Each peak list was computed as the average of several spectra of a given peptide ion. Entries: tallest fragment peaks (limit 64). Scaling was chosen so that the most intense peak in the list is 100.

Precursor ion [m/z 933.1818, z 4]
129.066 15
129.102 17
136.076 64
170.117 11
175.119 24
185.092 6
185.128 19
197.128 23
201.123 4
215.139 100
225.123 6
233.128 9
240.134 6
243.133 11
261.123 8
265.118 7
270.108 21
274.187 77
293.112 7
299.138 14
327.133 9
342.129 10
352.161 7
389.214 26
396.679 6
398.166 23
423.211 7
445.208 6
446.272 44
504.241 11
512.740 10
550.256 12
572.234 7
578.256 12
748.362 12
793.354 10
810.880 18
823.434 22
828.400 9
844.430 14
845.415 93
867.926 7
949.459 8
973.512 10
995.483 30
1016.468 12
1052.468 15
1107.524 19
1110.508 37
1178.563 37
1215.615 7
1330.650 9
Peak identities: {"175.119": "y1", "274.187": "y2", "389.214": "y3", "504.241": "y4", "748.362": "y6", "845.415": "y7", "423.211": "y7^2", "973.512": "y8", "1215.615": "y10", "1016.468": "y24^3", "243.133": "b2", "225.123": "b2-H2O", "215.139": "a2", "233.128": "int(PY-CO)", "261.123": "int(PY)", "265.118": "int(TY)", "293.112": "int(YE)", "299.138": "int(YY-CO)", "327.133": "int(YY)", "342.129": "int(PDE)", "352.161": "int(HVD)", "572.234": "int(PPFN[Deamidated]D)", "578.256": "int(PDEVH)", "136.076": "imm Y"}
Peptide candidates:
1. EIPDEVHVDPYLC[Carbamidomethyl]TYYYEIN[Deamidated]NQKPPFN[Deamidated]DVR, probability 75%
2. EIPDEVHVDPYLC[Carbamidomethyl]TYYYEINN[Deamidated]QKPPFN[Deamidated]DVR, probability 15%
Protein match: Periplasmic oligopeptide-binding protein OppA (oppA, P23843); Taxon: Escherichia coli

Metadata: Organism of origin: Escherichia coli. Fragmentation was carried out by HCD.